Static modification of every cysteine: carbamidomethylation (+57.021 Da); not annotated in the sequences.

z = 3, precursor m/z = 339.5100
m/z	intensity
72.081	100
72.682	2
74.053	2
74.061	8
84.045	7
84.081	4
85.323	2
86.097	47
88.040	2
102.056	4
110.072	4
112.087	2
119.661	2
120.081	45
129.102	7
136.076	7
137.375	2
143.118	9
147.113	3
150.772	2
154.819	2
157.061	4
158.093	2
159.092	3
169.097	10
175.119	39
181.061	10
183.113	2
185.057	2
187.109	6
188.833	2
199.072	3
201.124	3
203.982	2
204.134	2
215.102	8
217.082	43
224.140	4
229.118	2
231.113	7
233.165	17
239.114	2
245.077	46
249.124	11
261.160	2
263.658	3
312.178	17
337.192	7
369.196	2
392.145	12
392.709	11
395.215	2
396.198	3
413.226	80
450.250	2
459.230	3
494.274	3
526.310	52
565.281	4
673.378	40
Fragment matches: 175.119 y1, 312.178 y2, 413.226 y3, 526.310 y4, 263.658 y4^2, 673.378 y5, 337.192 y5^2, 459.230 y7^2, 215.102 b2, 158.093 y1-17, 395.215 y3-18, 396.198 y3-17, 392.709 y6-18^2, 187.109 a2, 217.082 int. DE-28, 233.165 int. FI-28, 239.114 int. TH, 245.077 int. DE, 261.160 int. FI, 392.145 int. DEF, 72.081 imm(V), 74.061 imm(T), 84.045 imm(E-18), 86.097 imm(L/I), 88.040 imm(D), 102.056 imm(E), 110.072 imm(H), 112.087 imm(R-17), 120.081 imm(F)
Interpretation: VDEFITHR - firm, 99%
Modified residues: none
Molecular formula: C45H69N13O14
Monoisotopic mass: 1015.5087 Da
Precursor mass error: -0.5 ppm
Explained intensity: 84%
Backbone bonds with an ion: 7 of 7
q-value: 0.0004
Protein's organism: Verticillium dahliae
Residues the ladder does not order: none

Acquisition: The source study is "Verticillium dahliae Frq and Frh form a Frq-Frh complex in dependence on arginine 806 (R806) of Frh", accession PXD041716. Sample from Verticillium dahliae JR2. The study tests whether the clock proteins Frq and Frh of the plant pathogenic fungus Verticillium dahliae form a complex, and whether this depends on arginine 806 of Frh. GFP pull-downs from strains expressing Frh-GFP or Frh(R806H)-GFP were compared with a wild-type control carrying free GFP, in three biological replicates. Conditions of this sample: strain: JR2; material: mycelium; medium: simulated xylem medium; time: 2 days; extract: GFP pull-down eluate. The proteins had been digested by trypsin. Instrument | Q Exactive HF. Where isotope peaks gave a fragment's charge, it was converted to its singly charged m/z.